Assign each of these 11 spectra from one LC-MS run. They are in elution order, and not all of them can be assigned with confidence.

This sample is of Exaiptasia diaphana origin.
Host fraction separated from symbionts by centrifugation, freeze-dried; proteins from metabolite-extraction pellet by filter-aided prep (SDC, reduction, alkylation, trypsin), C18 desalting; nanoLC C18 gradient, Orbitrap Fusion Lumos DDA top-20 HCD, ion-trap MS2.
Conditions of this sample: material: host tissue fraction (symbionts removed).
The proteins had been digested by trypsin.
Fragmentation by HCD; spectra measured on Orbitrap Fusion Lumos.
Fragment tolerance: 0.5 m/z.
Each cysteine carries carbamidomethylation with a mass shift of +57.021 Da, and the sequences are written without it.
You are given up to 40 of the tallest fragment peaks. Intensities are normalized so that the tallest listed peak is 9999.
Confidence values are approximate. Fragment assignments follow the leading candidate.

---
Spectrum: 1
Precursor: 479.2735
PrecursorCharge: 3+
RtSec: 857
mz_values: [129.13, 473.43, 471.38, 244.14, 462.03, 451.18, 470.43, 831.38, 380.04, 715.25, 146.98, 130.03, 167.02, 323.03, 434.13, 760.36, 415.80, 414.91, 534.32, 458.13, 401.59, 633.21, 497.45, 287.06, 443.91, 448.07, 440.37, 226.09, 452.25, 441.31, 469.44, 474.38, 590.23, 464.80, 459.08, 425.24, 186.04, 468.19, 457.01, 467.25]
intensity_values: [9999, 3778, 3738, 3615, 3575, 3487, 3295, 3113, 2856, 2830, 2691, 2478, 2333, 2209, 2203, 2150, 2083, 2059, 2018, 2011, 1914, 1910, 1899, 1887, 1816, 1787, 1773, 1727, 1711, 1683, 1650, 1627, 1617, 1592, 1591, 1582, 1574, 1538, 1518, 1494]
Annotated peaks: 146.98 is y1 +K, 534.32 is y5, 633.21 is y6 +V, 226.09 is b2 +KP, 462.03 is b4 +HV, 590.23 is b5 +Q, 129.13 is y1-H2O, 471.38 is b9-H2O++, 434.13 is a4, 473.43 is p-H2O+++
Best hit: KPHVQVNVGSDKK, 98%
Elemental formula: C62H106N20O19
Monoisotopic mass: 1434.7943 Da
Precursor error: +3.0 ppm
Precursor neutral mass: 1434.799 Da

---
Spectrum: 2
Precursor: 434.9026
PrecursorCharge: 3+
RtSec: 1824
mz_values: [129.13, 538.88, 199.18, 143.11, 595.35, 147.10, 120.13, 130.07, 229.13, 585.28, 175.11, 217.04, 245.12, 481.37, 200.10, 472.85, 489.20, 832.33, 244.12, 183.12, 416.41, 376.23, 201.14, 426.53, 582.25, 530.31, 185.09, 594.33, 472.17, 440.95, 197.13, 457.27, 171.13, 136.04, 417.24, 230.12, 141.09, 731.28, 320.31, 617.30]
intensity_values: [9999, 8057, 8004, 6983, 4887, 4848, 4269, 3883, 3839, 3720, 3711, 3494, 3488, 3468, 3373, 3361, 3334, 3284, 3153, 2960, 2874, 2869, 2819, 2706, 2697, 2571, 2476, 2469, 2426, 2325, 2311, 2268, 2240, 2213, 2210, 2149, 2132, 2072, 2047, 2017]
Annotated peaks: 147.10 is y1 +K, 376.23 is y3 +ND, 489.20 is y4 +L, 617.30 is y5 +K, 731.28 is y6 +N, 832.33 is y7 +T, 481.37 is y8++ +E, 538.88 is y9++ +D, 595.35 is y10++ +L, 129.13 is y1-H2O, 199.18 is a2, 472.17 is y4-NH3 or y8-H2O++
Best hit: LLDETNKLNDK, 99%
Elemental formula: C55H95N15O21
Monoisotopic mass: 1301.6827 Da
Precursor error: +2.5 ppm
Precursor neutral mass: 1301.686 Da

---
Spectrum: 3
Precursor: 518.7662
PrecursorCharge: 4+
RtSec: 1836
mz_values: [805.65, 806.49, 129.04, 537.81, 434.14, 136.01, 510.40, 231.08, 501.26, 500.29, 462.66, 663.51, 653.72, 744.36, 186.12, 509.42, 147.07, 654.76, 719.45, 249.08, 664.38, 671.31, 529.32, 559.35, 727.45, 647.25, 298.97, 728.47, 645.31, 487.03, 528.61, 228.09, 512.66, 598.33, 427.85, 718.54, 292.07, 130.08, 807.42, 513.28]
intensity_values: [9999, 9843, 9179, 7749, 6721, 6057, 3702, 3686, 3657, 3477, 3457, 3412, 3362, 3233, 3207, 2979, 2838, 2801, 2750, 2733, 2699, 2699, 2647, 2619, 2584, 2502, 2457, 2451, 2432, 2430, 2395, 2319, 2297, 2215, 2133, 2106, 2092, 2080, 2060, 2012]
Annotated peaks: 647.25 is y5, 805.65 is y14++, 537.81 is y14+++, 653.72 is y17+++ +YGK, 559.35 is b5, 529.32 is b10++, 645.31 is b12++ +AC, 598.33 is b6-H2O, 249.08 is a2, 136.01 is immonium Y
Best hit: IYGKPGVQLTACHQNETR, 35%; LMVQSGQYQCVLAIGFEK at M+1, 25%
Another sequence also explains some of the peaks.
Precursor neutral mass: 2071.036 Da

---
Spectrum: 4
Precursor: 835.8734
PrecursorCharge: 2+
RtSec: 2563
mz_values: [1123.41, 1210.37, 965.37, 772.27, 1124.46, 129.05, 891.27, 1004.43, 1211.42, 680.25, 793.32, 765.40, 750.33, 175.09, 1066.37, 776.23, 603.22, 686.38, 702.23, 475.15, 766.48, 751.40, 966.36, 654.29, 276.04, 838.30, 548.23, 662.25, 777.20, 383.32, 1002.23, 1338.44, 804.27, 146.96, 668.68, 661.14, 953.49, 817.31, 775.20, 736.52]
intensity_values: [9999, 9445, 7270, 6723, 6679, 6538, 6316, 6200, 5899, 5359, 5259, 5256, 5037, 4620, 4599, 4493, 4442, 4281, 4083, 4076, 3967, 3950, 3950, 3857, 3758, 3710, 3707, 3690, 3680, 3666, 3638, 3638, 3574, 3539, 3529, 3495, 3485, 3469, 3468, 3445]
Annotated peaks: 175.09 is y1 +R, 475.15 is y3 +NW, 603.22 is y4 +Q, 750.33 is y5 +F, 965.37 is y7 +QS, 1066.37 is y8 +T, 1123.41 is y9 +G, 1210.37 is y10 +S, 1338.44 is y11 +Q, 548.23 is b5, 966.36 is y7 isotope, 1124.46 is y9 isotope, 1211.42 is y10 isotope
Best hit: NAM(ox)QSGTQSFQNWR, 99%
Elemental formula: C69H103N23O24S
Monoisotopic mass: 1669.7267 Da
Precursor error: +3.3 ppm
Precursor neutral mass: 1669.732 Da

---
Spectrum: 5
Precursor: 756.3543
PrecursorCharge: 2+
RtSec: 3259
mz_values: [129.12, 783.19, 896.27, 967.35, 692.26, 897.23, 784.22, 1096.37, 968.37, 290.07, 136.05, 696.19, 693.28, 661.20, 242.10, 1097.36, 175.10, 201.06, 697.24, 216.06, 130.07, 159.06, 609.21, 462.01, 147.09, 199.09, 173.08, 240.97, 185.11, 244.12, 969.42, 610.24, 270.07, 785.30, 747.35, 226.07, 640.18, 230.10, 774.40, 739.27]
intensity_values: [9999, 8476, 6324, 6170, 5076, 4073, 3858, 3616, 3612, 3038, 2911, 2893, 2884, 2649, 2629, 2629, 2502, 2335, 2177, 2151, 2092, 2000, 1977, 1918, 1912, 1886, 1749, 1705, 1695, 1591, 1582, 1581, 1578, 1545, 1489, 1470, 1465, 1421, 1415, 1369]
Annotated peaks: 175.10 is y1 +R, 290.07 is y2 +D, 462.01 is y4 +GD, 609.21 is y5 +F, 696.19 is y6 +S, 783.19 is y7 +S, 896.27 is y8 +L, 967.35 is y9 +A, 1096.37 is y10 +E, 201.06 is b2 +LS, 270.07 is b3-H2O, 173.08 is a2, 747.35 is p-H2O++, 784.22 is y7 isotope, 897.23 is y8 isotope, 968.37 is y9 isotope, 1097.36 is y10 isotope
Best hit: LSSQEALSSFGDDR, 99%
Elemental formula: C62H98N18O26
Monoisotopic mass: 1510.6900 Da
Precursor error: +2.7 ppm
Precursor neutral mass: 1510.694 Da

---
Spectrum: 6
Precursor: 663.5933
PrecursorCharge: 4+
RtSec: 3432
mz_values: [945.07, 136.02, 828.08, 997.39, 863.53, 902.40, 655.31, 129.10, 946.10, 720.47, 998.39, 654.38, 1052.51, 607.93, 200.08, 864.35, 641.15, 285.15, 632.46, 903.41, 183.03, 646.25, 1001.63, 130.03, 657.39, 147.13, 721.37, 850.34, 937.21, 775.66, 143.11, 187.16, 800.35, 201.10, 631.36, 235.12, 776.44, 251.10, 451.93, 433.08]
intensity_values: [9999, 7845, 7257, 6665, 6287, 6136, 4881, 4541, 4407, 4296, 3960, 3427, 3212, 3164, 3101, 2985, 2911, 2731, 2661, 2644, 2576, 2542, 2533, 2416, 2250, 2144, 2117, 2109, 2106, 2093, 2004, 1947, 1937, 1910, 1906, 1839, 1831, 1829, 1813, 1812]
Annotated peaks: 147.13 is y1 +K, 902.40 is y8, 451.93 is y8++, 720.47 is y14++, 828.08 is y16++ +SQ, 863.53 is y17++ +A, 945.07 is y18++ +Y, 1001.63 is y19++ +I, 1052.51 is y20++ +T, 200.08 is b2 +AQ, 997.39 is b9, 129.10 is y1-H2O, 183.03 is b2-NH3, 433.08 is b4-NH3, 136.02 is immonium Y, 903.41 is y8 isotope, 998.39 is b9 isotope
Best hit: AQSYVTIYASQGGGTHKPPSDIVFK, 90%
Elemental formula: C120H183N31O37
Monoisotopic mass: 2650.3391 Da
Precursor error: +1.9 ppm
Precursor neutral mass: 2650.344 Da

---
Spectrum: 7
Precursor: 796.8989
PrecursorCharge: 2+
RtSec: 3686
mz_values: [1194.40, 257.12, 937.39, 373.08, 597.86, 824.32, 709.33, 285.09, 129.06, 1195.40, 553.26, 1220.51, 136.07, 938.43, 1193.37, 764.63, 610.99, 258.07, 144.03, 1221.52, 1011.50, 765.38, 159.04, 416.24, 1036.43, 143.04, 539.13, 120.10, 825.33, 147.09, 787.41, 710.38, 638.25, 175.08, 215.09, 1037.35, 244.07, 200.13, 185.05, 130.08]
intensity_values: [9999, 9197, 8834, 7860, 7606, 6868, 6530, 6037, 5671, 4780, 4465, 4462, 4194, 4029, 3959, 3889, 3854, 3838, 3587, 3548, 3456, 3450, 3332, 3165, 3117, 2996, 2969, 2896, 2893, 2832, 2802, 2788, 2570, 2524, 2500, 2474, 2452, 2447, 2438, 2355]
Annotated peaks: 175.08 is y1 +R, 416.24 is y4 +ALG, 553.26 is y5 +H, 709.33 is y7 +GV, 824.32 is y8 +D, 937.39 is y9 +I, 1036.43 is y10 +V, 1220.51 is y12 +PS, 610.99 is y12++, 373.08 is b3 +(pyro)-QNM(ox), 215.09 is y2-NH3, 539.13 is b5-H2O, 638.25 is b6-H2O, 710.38 is y7 isotope, 825.33 is y8 isotope, 938.43 is y9 isotope, 1037.35 is y10 isotope, 1221.52 is y12 isotope
Best hit: (pyro)-QNM(ox)PSVIDGVHALGR, 99%
Elemental formula: C67H109N21O22S
Monoisotopic mass: 1591.7777 Da
Precursor error: +3.5 ppm
Precursor neutral mass: 1591.783 Da

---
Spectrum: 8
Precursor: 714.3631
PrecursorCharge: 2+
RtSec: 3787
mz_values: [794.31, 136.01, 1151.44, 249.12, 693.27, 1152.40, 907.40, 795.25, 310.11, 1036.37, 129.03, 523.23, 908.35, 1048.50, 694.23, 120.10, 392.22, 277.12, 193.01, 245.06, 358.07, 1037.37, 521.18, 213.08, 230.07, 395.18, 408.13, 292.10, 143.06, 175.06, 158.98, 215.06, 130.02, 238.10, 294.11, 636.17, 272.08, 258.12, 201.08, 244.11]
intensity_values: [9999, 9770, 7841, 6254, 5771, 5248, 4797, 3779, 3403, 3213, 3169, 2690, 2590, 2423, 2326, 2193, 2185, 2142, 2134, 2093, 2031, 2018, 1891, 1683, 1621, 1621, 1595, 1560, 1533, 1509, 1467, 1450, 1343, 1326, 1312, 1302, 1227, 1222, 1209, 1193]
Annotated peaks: 175.06 is y1 +R, 395.18 is y3 +YG, 523.23 is y4 +Q, 636.17 is y5 +I, 693.27 is y6 +G, 794.31 is y7 +T, 907.40 is y8 +L, 1036.37 is y9 +E, 1151.44 is y10 +D, 277.12 is b2 +LY, 392.22 is b3 +D, 521.18 is b4 +E, 215.06 is y2-NH3, 249.12 is a2, 136.01 is immonium Y, 694.23 is y6 isotope, 795.25 is y7 isotope, 908.35 is y8 isotope, 1037.37 is y9 isotope, 1152.40 is y10 isotope
Best hit: LYDELTGIQYGR, 99%
Elemental formula: C64H98N16O21
Monoisotopic mass: 1426.7092 Da
Precursor error: +1.7 ppm
Precursor neutral mass: 1426.712 Da

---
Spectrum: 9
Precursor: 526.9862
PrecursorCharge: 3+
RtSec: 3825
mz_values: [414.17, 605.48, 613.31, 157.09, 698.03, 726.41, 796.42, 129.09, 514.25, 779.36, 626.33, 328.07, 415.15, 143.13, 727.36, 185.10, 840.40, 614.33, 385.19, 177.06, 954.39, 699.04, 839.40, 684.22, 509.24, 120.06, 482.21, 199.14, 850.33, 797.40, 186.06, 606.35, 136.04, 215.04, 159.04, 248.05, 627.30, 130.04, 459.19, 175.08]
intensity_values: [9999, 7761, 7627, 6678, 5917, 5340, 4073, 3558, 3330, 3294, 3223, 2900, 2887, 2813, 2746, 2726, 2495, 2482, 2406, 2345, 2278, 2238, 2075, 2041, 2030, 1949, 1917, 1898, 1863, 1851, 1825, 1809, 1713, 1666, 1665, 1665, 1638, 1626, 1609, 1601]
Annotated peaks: 159.04 is y3++ +GLK, 414.17 is y4 +P, 626.33 is y6 +VI, 796.42 is y8 +GL, 605.48 is y12++, 698.03 is y14++ +GK, 185.10 is b2 +AI, 684.22 is b7, 840.40 is b9 +VG, 129.09 is y1-H2O, 509.24 is y5-H2O, 157.09 is a2, 415.15 is y4 isotope, 797.40 is y8 isotope
Best hit: AIGKPCGVGLVIPGLK, 99%
Elemental formula: C72H127N19O18S
Monoisotopic mass: 1577.9327 Da
Precursor error: +2.6 ppm
Precursor neutral mass: 1577.937 Da

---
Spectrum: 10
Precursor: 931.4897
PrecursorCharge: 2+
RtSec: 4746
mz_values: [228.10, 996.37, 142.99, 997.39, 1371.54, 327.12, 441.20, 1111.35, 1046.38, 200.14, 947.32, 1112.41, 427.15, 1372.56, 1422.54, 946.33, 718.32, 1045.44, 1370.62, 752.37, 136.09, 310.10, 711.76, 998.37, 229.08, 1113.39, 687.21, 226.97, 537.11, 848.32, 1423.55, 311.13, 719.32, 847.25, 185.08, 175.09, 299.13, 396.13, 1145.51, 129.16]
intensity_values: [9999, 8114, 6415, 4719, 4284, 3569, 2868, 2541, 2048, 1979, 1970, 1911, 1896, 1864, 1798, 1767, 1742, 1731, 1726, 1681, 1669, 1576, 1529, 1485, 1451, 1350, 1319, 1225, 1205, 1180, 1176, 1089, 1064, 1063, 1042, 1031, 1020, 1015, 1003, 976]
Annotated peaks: 175.09 is y1 +R, 847.25 is y7, 946.33 is y8 +V, 1045.44 is y9 +V, 1370.62 is y12 +PEV, 228.10 is b3 +AGV, 327.12 is y3-H2O, 200.14 is a3, 718.32 is y6 or b7, 136.09 is immonium Y
Best hit: AGVYTPEVVVEFPEAVR, 99%
Elemental formula: C86H132N20O26
Monoisotopic mass: 1860.9622 Da
Precursor error: +1.4 ppm
Precursor neutral mass: 1860.965 Da

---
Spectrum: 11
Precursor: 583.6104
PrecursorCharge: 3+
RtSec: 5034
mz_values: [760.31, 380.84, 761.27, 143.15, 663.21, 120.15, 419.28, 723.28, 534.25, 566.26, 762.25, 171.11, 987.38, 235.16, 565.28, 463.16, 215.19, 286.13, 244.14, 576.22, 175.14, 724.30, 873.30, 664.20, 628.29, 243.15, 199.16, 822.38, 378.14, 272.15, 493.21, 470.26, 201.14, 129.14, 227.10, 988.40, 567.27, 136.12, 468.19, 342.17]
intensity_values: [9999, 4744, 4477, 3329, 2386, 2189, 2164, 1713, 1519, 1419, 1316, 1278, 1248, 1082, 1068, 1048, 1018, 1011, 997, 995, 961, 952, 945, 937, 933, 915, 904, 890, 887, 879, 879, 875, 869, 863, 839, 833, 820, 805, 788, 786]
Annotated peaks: 175.14 is y1 +R, 272.15 is y2 +P, 419.28 is y3 +F, 534.25 is y4 +D, 760.31 is y6 +PE, 380.84 is y6++, 873.30 is y7 +L, 987.38 is y8 +N, 171.11 is b2 +GL, 286.13 is b3 +D, 723.28 is y12-H2O++, 143.15 is a2, 663.21 is b6 or y5, 120.15 is immonium F, 761.27 is y6 isotope, 988.40 is y8 isotope
Best hit: GLDFDDVNLPEDFPR, 99%
Elemental formula: C78H113N19O27
Monoisotopic mass: 1747.8053 Da
Precursor error: +2.3 ppm
Precursor neutral mass: 1747.809 Da